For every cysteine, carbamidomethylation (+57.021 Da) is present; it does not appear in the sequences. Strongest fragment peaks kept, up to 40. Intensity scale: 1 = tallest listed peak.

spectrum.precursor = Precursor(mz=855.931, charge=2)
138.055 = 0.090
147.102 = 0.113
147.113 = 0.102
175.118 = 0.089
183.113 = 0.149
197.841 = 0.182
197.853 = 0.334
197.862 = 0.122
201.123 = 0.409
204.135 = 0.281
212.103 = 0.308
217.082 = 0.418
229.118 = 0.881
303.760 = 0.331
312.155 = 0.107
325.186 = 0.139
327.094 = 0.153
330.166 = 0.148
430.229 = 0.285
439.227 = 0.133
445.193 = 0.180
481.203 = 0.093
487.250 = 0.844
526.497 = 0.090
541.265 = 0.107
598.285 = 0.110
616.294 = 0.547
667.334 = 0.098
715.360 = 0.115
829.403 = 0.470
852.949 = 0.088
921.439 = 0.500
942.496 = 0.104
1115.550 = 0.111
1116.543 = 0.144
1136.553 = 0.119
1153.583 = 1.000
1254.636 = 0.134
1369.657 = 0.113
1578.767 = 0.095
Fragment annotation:
- 147.11: y1
- 201.12: a2
- 204.14: y2
- 212.10: int. PN
- 217.08: int. DT
- 229.12: b2
- 312.16: int. IDT-H2O
- 325.19: int. PNI
- 330.17: int. IDT
- 430.23: y4
- 439.23: int. PNIN
- 445.19: int. DIDT
- 487.25: y5
- 598.29: y6-H2O
- 616.29: y6
- 715.36: y7
- 829.40: y8
- 942.50: y9
- 1136.55: y11-NH3
- 1153.58: y11
- 1254.64: y12
- 1369.66: y13
Peptide: LDIDTPNINVEGPEGK [very strong]
Formula: C73H119N19O28 | Backbone bonds with an ion: 12 of 15 | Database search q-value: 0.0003 | Protein: AHNAK nucleoprotein (AHNAK, A0A3Q2HJF2) | Position in protein: 4415-4430 | Measured neutral mass: 1709.847 Da | Order not fixed by the main ion series: L1-D2, P6-N7, P13-E14

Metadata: The sample derives from Equus caballus. Recorded for this sample: material: dental pulp of cheek tooth; extract: guanidine hydrochloride extract. Digestion enzyme: trypsin. Tandem mass spectra were obtained on Q Exactive HF.